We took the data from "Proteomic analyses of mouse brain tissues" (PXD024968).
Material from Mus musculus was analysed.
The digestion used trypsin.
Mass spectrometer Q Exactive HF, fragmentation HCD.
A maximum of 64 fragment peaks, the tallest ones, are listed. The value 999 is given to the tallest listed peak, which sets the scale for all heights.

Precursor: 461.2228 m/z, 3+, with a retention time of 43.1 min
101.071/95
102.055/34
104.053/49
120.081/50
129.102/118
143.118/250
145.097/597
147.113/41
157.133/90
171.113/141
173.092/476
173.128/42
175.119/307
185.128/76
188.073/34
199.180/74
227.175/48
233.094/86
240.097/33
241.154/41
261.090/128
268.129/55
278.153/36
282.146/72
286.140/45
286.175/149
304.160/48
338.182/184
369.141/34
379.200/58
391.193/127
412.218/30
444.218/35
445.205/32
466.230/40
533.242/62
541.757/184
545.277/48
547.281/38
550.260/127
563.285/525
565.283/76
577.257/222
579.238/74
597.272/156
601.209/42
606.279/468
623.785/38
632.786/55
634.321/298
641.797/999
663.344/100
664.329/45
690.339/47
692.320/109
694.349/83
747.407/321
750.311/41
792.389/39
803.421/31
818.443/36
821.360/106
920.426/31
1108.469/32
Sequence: VAEQELLDASER and a sodium ion in place of a proton (+21.982 Da), position not fixed by the fragments
Confidence: 90%
Protein: Myosin-4 (Myh4, Q5SX39)
Peaks accounted for:
* 101.071 = immonium Q
* 102.055 = immonium E
* 143.118 = a2
* 171.113 = b2
* 175.119 = y1
* 199.180 = int. LL-CO
* 227.175 = int. LL
* 282.146 = b3-H2O
* 304.160 = y2
* 391.193 = y3
* 444.218 = y4-H2O
* 445.205 = y4-NH3
* 533.242 = y9-NH3²⁺
* 541.757 = y9²⁺
* 577.257 = y5
* 579.238 = b5
* 597.272 = y10-H2O²⁺
* 606.279 = y10²⁺
* 632.786 = y11-H2O²⁺
* 641.797 = y11²⁺
* 664.329 = a6
* 690.339 = y6
* 692.320 = b6
* 803.421 = y7
* 920.426 = b8